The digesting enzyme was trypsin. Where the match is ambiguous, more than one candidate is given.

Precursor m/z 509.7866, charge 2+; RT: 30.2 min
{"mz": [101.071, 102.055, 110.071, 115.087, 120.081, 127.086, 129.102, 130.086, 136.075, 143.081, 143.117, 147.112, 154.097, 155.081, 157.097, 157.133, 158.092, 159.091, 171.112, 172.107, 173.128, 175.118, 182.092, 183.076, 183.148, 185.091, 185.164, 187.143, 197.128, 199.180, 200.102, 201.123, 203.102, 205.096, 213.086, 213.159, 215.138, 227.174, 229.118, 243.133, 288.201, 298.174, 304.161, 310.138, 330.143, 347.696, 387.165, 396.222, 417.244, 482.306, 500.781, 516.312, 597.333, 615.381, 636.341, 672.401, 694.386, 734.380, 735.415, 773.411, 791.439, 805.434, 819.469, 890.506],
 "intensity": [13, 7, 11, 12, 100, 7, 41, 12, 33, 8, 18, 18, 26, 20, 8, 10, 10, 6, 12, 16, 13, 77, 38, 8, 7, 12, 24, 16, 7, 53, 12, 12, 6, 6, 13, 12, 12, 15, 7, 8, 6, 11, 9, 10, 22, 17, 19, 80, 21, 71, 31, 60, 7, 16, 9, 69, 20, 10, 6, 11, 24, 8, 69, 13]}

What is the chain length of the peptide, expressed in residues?
The peptide has 9 residues.

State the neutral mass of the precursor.
1017.559 Da, found by subtracting 1.00728 from the m/z and multiplying the difference by 2.

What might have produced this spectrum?
QAFGVVLER
Confidence: 99%

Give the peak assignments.
| m/z | ion |
|---|---|
| 101.071 | a(1) |
| 102.055 | immonium E |
| 120.081 | immonium F |
| 129.102 | int. GV-CO |
| 157.097 | int. GV |
| 158.092 | y(1)-NH3 |
| 172.107 | a(2) |
| 175.118 | y(1) |
| 182.092 | b(2)-H2O |
| 183.076 | b(2)-NH3 |
| 185.164 | int. VL-CO |
| 200.102 | b(2) |
| 205.096 | int. FG |
| 213.159 | int. VL |
| 215.138 | int. LE-CO |
| 243.133 | int. LE |
| 304.161 | y(2) |
| 330.143 | b(3)-NH3 |
| 387.165 | b(4)-NH3 |
| 417.244 | y(3) |
| 500.781 | p-H2O++ |
| 516.312 | y(4) |
| 615.381 | y(5) |
| 672.401 | y(6) |
| 819.469 | y(7) |
| 890.506 | y(8) |